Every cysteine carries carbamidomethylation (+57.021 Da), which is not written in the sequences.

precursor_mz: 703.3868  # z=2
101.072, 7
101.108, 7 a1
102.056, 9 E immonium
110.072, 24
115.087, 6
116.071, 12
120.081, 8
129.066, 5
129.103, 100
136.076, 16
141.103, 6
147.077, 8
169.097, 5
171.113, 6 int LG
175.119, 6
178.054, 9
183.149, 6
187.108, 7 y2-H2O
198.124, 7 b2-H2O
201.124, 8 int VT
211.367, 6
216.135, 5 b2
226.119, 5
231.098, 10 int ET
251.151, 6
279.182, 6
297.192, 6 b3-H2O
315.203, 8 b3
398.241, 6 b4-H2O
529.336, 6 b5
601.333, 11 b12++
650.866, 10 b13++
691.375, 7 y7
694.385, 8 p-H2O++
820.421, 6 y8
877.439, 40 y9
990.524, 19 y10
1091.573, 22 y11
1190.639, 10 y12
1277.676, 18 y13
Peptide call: KSVTLGETSRAAVS
Conf.: 0.99
Modifications: none
Formula: C58H104N18O22
Monoisotopic mass: 1404.7573 Da
Precursor mass error: +1.3 ppm
From protein: UPAR/Ly6 domain-containing protein (BOX15_Mlig026439g1, A0A267DFP4)
Residues: 57-70
Species: Macrostomum lignano
Peptide ends: one end was not made by the enzyme

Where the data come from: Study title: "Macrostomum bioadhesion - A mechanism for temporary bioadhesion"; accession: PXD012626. The analysed material came from Macrostomum lignano. Protein digestion was performed with Lys-N. Spectra were recorded on Q Exactive using HCD fragmentation.